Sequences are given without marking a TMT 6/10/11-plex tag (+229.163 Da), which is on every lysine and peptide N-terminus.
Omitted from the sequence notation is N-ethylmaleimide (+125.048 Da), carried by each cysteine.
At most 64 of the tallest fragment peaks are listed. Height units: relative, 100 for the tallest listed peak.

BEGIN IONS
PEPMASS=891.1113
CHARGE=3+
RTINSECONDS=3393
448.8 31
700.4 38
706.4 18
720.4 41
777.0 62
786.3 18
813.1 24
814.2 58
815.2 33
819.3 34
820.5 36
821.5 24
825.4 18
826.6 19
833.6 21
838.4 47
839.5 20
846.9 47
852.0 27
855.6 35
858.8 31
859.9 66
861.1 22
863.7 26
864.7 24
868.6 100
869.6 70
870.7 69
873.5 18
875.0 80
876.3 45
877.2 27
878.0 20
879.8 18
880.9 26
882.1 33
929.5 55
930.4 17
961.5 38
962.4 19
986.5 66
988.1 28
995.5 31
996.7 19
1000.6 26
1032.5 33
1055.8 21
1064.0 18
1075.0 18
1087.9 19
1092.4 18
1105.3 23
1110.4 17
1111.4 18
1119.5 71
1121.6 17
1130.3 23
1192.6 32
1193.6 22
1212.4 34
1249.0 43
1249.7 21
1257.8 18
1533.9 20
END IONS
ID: SHSNQLVTDCISAM[Oxidation]NPDTVLR 0.99
Modified residues: oxidation on M14 | Error: +6.6 ppm | Matched intensity: 32% | Backbone bonds with an ion: 11 of 20 | Observed mass: 2670.312 Da | Stretches of unproven order: S1-L6, T8-C10, P16-D17, T18-V19
Annotation: {"448.8": "b6²⁺", "700.4": "y6", "720.4": "b10²⁺", "777.0": "b11²⁺", "820.5": "b12²⁺", "846.9": "b13-H2O²⁺", "929.5": "b14²⁺", "961.5": "y8", "962.4": "y8 iso1", "986.5": "b15²⁺", "995.5": "b7", "996.7": "b7 iso1", "1032.5": "y9", "1092.4": "b17²⁺", "1119.5": "y10", "1192.6": "b19²⁺", "1249.0": "b20²⁺"}

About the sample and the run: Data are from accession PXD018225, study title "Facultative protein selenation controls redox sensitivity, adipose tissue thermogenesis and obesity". organism=Mus musculus. Cleaved with trypsin. Instrument and fragmentation method: LTQ Orbitrap Velos, CID. Expect fragment mass errors of up to 0.5 m/z.